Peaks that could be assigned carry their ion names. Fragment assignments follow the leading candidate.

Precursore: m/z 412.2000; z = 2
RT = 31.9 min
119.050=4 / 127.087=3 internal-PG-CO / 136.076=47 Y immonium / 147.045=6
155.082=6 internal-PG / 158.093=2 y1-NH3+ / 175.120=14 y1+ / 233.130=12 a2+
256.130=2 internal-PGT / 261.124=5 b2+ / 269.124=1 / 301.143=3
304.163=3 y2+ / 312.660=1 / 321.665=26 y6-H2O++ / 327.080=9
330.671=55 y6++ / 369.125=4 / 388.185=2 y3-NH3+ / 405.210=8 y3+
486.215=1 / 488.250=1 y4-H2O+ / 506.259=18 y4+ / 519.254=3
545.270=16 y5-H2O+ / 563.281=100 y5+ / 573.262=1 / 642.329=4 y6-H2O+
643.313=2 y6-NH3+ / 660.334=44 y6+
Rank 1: YPGTTER [0.90]
Elemental formula: C35H54N10O13 | Matched intensity: 91% | Bond coverage: 6 of 6 | Observed mass: 822.385 Da

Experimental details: Source organism: Homo sapiens. The method of fragmentation was HCD.